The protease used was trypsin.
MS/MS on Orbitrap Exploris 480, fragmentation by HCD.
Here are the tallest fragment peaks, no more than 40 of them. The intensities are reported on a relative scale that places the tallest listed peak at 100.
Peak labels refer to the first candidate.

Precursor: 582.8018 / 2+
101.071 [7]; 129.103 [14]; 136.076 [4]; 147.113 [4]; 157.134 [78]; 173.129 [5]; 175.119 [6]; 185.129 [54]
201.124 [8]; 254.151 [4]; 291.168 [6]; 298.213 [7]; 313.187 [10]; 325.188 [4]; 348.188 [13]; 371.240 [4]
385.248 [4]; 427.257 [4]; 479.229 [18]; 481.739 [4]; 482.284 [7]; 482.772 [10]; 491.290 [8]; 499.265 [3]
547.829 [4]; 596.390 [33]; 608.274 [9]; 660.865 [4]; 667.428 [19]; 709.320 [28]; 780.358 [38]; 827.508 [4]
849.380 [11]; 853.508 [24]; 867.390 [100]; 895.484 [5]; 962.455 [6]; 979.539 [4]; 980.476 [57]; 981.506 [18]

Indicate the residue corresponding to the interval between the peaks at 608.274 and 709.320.
Taking the difference yields 101.046, in agreement with threonine (T), residue mass 101.048.

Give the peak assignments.
y1: 147.113
y3: 291.168
y4: 348.188
y5: 479.229
y6: 608.274
y7: 709.320
y8: 780.358
y9: 867.390
y10: 980.476
b2: 185.129
b3: 298.213
b4: 385.248
y1-18: 129.103
y9-18: 849.380
y10-18: 962.455
y10-18^2: 481.739
a2: 157.134
internal IS-28: 173.129
internal IS: 201.124

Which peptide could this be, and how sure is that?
{"AIISATEMGSGK": "high, 99%"}
Probably mixed in: AIQWAPKPVR, 2+, precursor 583.35. Ions: y1 175.119, b3 313.187, y3 371.240, b4 499.265, y5 596.390, y6 667.428, y7 853.508